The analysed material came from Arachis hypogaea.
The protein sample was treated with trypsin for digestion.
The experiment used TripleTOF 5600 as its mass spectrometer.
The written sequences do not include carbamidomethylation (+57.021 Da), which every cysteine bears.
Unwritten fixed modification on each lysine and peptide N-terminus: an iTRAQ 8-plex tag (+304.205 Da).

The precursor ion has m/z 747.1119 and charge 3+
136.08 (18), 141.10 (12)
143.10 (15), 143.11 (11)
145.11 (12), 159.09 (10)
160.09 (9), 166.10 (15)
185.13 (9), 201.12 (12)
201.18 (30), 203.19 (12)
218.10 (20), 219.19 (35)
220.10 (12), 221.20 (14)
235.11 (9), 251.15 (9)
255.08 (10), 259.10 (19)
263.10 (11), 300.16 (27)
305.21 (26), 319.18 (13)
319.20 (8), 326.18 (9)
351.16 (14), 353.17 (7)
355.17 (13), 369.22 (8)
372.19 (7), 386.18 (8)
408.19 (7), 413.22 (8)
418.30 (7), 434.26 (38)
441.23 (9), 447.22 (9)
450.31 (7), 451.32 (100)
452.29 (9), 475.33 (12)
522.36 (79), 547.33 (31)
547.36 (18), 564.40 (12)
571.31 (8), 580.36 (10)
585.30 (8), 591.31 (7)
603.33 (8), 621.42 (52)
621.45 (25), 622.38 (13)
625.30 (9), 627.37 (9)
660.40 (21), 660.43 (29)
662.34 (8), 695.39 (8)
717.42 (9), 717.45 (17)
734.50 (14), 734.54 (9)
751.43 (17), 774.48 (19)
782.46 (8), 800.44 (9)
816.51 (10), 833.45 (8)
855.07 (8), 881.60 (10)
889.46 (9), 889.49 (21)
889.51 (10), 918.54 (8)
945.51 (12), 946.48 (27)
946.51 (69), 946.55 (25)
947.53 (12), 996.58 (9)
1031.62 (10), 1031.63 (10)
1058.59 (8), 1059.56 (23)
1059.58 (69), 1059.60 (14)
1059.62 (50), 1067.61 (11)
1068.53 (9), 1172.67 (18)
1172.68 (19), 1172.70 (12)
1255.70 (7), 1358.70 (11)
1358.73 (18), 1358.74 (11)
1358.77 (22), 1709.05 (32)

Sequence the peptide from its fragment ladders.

For the precursor at m/z 747.1119 in charge state 3+, the neutral mass is 2238.314 Da.

y ions, from the C-terminus, starting at water plus a proton (19.018):
y1 451.32: +432.30 = K(+304.21)
y2 522.36: +71.04 = A
y3 621.42: +99.06 = V
y4 734.50: +113.08 = L/I
Last y -> MH+ (whole peptide): 1504.82 = residues left unassigned

From a start of one proton (1.007), the b ions read from the N-terminal end:
b1 434.26: +433.25 = E with the terminal +304.21
b2 547.33: +113.07 = L/I
b3 660.43: +113.10 = L/I
b4 717.45: +57.02 = G
b5 774.48: +57.03 = G
b6 889.49: +115.01 = a gap consistent with D
b7 946.51: +57.02 = G
b8 1059.60: +113.09 = L/I
b9 1172.68: +113.08 = L/I
b? 1358.74: +186.06 = a mass that would fit W, or A + D, or E + G

Joining the ladders at b 1358.74 and y 734.50: 147.09 = F

Combined: ELLGG[115.01 Da]GLL[186.06 Da]FLVAK. These steps give only the mass of each gap. Mass does not tell L from I, so L stands for either.

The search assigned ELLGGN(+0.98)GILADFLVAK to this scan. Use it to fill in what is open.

N(+0.98) accounts for the 115.01 gap (calc. 115.027).
AD accounts for the 186.06 gap (calc. 186.064).
Its calculated mass is 2238.308 Da, and the precursor gives 2238.314.

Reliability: confident, 99%
Fragment assignments:
451.32 y1
522.36 y2
621.42 y3
734.50 y4
434.26 b1
547.33 b2
660.43 b3
717.45 b4
774.48 b5
889.49 b6
946.51 b7
1059.60 b8
1172.68 b9
1358.74 b11
300.16 int LAD
447.22 int LADF